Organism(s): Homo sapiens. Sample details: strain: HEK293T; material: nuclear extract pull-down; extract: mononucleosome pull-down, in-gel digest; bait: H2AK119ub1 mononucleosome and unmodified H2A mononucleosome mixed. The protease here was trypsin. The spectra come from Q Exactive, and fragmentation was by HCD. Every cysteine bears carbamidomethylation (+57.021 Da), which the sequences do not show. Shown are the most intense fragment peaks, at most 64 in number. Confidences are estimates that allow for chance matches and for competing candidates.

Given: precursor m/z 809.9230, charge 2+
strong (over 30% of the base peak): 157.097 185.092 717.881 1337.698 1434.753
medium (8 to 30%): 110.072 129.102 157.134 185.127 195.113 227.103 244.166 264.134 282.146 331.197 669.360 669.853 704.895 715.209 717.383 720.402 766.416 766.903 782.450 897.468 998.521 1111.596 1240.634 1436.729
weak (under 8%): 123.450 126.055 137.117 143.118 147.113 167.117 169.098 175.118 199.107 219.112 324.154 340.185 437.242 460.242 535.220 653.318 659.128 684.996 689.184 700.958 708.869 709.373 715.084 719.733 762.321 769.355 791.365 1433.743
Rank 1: SPPPELTDTATSTK[Label:13C(6)15N(2)]R[Label:13C(6)15N(4)] (99%)
Mods: a heavy SILAC label on K14 and a heavy SILAC label on R15 | Matched intensity: 70% | Bonds covered: 9 of 14 | From protein: Proliferation marker protein Ki-67 (MKI67, P46013) | Location: 2588-2602 | Neutral mass: 1617.831 Da | Order not shown by the fragments: T9-K14
Annotation: 185.127 is y1; 782.450 is y7; 897.468 is y8; 998.521 is y9; 1111.596 is y10; 1240.634 is y11; 1337.698 is y12; 669.360 is y12^2; 1434.753 is y13; 717.881 is y13^2; 766.416 is y14^2; 185.092 is b2; 282.146 is b3; 167.117 is y1-H2O; 709.373 is y13-NH3^2; 264.134 is b3-H2O; 708.869 is b14-H2O^2; 157.097 is a2; 195.113 is internal-PP; 199.107 is internal-PE-CO; 227.103 is internal-PE; 324.154 is internal-PPE; 340.185 is internal-PEL; 437.242 is internal-PPEL; 653.318 is internal-PPELTD